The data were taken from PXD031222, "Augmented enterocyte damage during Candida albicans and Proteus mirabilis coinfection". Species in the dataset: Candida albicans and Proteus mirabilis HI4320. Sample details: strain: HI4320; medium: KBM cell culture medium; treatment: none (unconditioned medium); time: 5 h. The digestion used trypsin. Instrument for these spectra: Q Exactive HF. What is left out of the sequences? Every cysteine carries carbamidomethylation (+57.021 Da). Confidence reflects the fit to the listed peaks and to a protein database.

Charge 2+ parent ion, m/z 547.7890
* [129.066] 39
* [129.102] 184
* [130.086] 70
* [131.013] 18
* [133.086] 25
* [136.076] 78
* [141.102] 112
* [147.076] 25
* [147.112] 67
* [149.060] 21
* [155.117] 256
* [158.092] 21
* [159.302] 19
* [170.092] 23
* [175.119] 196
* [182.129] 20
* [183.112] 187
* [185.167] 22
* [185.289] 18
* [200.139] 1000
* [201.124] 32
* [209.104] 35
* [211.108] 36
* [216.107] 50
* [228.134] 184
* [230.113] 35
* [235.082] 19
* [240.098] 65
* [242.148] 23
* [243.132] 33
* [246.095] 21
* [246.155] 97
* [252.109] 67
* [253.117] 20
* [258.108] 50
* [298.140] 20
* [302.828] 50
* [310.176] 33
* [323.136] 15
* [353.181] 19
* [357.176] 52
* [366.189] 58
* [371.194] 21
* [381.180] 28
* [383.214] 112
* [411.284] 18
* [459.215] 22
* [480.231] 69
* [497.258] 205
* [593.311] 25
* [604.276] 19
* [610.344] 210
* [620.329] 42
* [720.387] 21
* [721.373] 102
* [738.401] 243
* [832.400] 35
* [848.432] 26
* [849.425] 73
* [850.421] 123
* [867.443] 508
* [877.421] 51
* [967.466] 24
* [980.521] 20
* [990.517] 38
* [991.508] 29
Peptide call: NIEQINHAR
P(correct): 0.99
PTMs: none; Chemical formula: C45H75N17O15; Monoisotopic mass: 1093.5629 Da; Error: +0.5 ppm; Matched intensity: 68%; Cleavages seen: 8 of 8; From protein: Cytosine deaminase (codA, B4EX92); Position in protein: 5-13; Neutral mass: 1093.563 Da; Residues whose order the peaks leave open: none
Peak assignments: 158.092 -> y1-NH3, 175.119 -> y1, 200.139 -> a2, 209.104 -> internal HA, 211.108 -> b2-NH3, 228.134 -> b2, 230.113 -> internal EQ-CO, 240.098 -> internal EQ-H2O, 242.148 -> internal QI, 243.132 -> internal IE, 246.155 -> y2, 252.109 -> internal NH, 258.108 -> internal EQ, 353.181 -> internal IEQ-H2O, 357.176 -> b3, 366.189 -> y3-NH3, 371.194 -> internal IEQ, 383.214 -> y3, 480.231 -> y4-NH3, 497.258 -> y4, 593.311 -> y5-NH3, 610.344 -> y5, 721.373 -> y6-NH3, 738.401 -> y6, 832.400 -> b7-NH3, 849.425 -> b7, 850.421 -> y7-NH3, 867.443 -> y7, 980.521 -> y8